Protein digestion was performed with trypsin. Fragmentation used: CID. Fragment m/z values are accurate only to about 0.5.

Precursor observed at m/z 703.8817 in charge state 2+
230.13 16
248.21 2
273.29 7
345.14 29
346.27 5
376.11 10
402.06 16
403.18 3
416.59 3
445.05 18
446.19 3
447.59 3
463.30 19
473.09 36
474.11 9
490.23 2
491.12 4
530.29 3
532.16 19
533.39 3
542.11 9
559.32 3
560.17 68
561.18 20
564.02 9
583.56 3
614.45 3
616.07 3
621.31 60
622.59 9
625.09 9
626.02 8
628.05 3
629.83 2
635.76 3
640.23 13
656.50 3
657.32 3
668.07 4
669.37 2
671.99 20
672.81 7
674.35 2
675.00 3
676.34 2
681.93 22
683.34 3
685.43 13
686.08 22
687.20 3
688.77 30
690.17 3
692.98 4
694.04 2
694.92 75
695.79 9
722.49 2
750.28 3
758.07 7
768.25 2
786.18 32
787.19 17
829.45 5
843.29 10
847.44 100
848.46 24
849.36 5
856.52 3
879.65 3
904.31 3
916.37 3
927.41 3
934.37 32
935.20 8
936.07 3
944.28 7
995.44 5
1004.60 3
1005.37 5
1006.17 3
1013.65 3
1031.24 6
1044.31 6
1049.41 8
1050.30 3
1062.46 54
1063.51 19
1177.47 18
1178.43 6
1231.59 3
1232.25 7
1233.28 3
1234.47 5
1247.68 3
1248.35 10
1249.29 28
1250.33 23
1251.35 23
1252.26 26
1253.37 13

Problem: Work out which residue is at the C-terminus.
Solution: K, lysine.

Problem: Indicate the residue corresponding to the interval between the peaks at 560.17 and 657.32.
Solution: Measured gap 97.15 versus residue mass 97.05: a match to proline (P).

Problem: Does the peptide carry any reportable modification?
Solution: Reportable modification: yes; a TMT 6/10/11-plex tag on the N-terminus and a TMT 6/10/11-plex tag on K10.

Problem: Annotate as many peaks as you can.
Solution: 345.14 is b1, 376.11 is y1, 402.06 is b2, 403.18 is b2 M+1, 463.30 is y2, 473.09 is b3, 474.11 is b3 M+1, 532.16 is a4, 542.11 is b4-H2O, 560.17 is b4, 561.18 is b4 M+1, 621.31 is y4, 657.32 is b5, 694.92 is precursor-H2O 2+, 750.28 is y5, 768.25 is b6-H2O, 786.18 is b6, 787.19 is b6 M+1, 829.45 is y6-H2O, 843.29 is b7, 847.44 is y6, 848.46 is y6 M+1, 934.37 is y7, 935.20 is y7 M+1, 944.28 is b8, 1005.37 is y8, 1006.17 is y8 M+1, 1062.46 is y9, 1063.51 is y9 M+1

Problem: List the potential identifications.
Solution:
#1 [TMT6plex]-DGASPEGTSK[TMT6plex] (99%)

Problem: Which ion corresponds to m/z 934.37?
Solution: m/z 934.37 is y7: the last 7 residues (SPEGTSK), charge 1+.

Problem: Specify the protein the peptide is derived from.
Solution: Adhesion G protein-coupled receptor L3 (Adgrl3, Q80TS3, Mus musculus), residues 1519 to 1528.

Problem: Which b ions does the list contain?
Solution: b1, b2, b3, b4, b5, b6, b7 and b8.